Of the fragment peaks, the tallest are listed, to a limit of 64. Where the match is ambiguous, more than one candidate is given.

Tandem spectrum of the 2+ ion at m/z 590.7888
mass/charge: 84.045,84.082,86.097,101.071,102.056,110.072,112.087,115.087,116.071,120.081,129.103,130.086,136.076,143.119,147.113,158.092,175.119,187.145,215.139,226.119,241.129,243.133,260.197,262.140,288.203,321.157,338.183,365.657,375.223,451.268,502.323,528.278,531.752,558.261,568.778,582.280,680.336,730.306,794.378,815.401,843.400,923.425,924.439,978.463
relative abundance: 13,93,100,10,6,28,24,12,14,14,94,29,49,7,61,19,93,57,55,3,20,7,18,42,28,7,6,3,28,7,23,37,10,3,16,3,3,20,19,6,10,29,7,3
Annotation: 84.045 [imm(E-H2O)] | 86.097 [imm(L/I)] | 102.056 [imm(E)] | 112.087 [imm(R-NH3)] | 136.076 [imm(Y)] | 158.092 [y1-NH3] | 175.119 [y1] | 241.129 [b2-NH3] | 321.157 [y2-NH3] | 338.183 [y2] | 365.657 [b6²⁺] | 451.268 [y3] | 531.752 [y8-NH3²⁺] | 558.261 [b5] | 582.280 [precursor-NH3²⁺] | 730.306 [b6] | 794.378 [y6] | 815.401 [a7] | 843.400 [b7] | 923.425 [y7]
Best match: TREGND(cam)LYR, 0.70

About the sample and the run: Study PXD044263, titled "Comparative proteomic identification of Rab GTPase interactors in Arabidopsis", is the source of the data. The sample under study is from Arabidopsis thaliana. Proteolytic enzyme: trypsin. Acquisition was done on Q Exactive.